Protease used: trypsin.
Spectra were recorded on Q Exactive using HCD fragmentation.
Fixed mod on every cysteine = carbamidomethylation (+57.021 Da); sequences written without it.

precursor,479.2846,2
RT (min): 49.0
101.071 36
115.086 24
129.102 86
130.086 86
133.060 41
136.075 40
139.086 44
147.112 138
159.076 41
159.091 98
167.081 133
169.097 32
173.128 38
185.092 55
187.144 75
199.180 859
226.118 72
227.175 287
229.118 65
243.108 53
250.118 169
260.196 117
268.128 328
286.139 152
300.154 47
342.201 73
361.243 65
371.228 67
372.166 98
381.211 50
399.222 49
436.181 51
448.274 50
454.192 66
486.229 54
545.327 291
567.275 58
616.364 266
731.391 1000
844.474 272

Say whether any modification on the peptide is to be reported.
None to report.

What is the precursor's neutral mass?
956.555 Da, obtained as 2 × (m/z − 1.00728).

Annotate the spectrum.
- 731.391: y7
- 199.180: a2
- 268.128: int PST-H2O
- 545.327: y5
- 227.175: b2
- 844.474: y8
- 616.364: y6
- 286.139: int PST
- 147.112: y1
- 167.081: int PS-H2O
- 260.196: y2
- 129.102: y1-H2O
- 130.086: y1-NH3
- 342.201: b3
- 229.118: int LD
- 361.243: y3
- 185.092: int PS
- 448.274: y4
- 399.222: int PSTI
- 300.154: int LDA
- 169.097: int AP

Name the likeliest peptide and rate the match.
{"ILDAPSTIK": 0.99}

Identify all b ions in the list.
b2 and b3.

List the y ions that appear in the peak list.
y1, y2, y3, y4, y5, y6, y7 and y8.

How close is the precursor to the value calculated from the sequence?
Taking 479.2844 as the calculated m/z, the error equals +0.4 ppm.

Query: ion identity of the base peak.
Peak at m/z 731.391, assigned y7: the last 7 residues (DAPSTIK), charge 1+.